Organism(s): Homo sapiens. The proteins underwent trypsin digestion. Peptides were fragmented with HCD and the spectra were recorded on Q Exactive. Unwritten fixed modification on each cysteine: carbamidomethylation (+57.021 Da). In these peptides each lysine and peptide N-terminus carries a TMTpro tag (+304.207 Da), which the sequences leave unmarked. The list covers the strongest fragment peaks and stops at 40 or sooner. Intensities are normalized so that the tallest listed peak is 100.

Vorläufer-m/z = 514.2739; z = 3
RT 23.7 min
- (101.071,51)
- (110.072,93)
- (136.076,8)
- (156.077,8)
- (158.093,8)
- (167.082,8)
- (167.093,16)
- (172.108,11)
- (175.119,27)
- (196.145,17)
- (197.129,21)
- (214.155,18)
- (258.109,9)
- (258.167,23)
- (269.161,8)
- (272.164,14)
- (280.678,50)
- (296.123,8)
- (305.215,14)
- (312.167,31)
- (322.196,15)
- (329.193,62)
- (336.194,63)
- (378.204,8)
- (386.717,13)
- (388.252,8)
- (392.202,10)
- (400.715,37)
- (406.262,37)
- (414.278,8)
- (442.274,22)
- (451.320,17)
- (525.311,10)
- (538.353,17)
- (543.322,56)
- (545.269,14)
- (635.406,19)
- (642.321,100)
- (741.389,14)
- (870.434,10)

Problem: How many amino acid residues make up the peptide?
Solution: Residue count: 11.

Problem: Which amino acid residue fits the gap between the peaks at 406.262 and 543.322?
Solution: For a gap of 137.060, the match is histidine (H), with residue mass 137.059.

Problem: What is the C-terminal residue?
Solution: Arginine, written R.

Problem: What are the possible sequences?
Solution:
1) THQEVPSEPGR (prob. 0.99)

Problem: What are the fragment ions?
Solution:
imm(Q): 101.071
imm(H): 110.072
y1-NH3: 158.093
y1: 175.119
internal VP: 197.129
internal QE: 258.109
b2 2+: 272.164
tag ion: 305.215
y3-NH3: 312.167
y3: 329.193
b3 2+: 336.194
b4-NH3 2+: 392.202
b4 2+: 400.715
b1: 406.262
b2-H2O: 525.311
b2: 543.322
y5: 545.269
y6: 642.321
y7: 741.389
y8: 870.434

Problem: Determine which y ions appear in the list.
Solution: y1, y3, y5, y6, y7 and y8.

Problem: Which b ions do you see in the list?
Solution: b1, b2, b3 and b4.

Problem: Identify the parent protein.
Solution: Integrin beta-4 (ITGB4, P16144), residues 1215 to 1225.

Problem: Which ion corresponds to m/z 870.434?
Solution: m/z 870.434 = y8; the last 8 residues (EVPSEPGR), charge 1+.